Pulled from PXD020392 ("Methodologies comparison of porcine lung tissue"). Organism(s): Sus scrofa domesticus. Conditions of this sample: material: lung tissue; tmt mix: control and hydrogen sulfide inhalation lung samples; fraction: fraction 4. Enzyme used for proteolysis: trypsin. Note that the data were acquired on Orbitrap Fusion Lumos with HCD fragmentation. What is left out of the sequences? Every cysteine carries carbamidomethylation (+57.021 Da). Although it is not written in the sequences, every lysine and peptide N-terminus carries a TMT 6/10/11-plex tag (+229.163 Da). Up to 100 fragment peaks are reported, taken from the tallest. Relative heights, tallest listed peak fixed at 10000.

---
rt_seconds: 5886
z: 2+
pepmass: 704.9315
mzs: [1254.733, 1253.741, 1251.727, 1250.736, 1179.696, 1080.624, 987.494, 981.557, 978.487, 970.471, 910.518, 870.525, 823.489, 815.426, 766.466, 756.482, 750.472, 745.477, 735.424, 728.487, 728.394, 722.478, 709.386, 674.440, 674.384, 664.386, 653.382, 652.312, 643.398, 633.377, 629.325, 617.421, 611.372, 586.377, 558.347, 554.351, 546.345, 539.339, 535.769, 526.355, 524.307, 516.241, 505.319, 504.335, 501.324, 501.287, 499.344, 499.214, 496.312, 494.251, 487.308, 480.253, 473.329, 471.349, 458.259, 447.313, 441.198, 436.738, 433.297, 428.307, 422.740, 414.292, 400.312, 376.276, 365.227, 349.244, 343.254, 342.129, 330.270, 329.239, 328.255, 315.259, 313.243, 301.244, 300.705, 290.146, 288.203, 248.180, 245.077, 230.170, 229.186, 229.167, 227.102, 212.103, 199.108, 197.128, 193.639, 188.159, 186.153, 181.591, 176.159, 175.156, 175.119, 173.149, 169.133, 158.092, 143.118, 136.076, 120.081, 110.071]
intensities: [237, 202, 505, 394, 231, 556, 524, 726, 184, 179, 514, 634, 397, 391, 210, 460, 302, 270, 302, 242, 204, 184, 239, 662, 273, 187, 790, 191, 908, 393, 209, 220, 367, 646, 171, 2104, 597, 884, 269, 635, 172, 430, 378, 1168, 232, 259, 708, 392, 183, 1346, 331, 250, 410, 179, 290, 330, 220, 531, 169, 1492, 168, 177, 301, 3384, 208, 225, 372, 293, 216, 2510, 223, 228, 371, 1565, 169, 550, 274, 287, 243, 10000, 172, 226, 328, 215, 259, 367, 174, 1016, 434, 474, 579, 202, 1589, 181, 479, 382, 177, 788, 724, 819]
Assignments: intact tag = 230.170, y1 = 376.276, b1 = 329.239, a1 = 301.244, b2 = 428.307, b5 = 643.398, y2 = 539.339, y3 = 653.382, imm. Y = 136.076, y7 = 981.557, b3 = 499.344, b4 = 586.377, b7 = 870.525, y8 = 1080.624, y6 = 910.518, b6 = 756.482, y5 = 823.489, a2 = 400.312, a6 = 728.487, y4 = 766.466, a3 = 471.349
Interpretation: VVASGLNYK
Certainty: 99%
Modifications: only the fixed ones; Molecular formula: C59[13C]8H111N13[15N]2O17; Mass error: -0.5 ppm; Explained intensity: 48%; Cleavages seen: 8 of 8; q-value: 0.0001; Observed mass: 1407.848 Da; Order taken from the database: none
Probable second peptide in the scan: RLEEDDM[+15.9949]YSVLPEDR [z=3] - y1 = 175.119, y2 = 290.146, y4 = 516.241, y5 = 629.325, y6 = 728.394, y7 = 815.426, y8 = 978.487, b6 = 987.494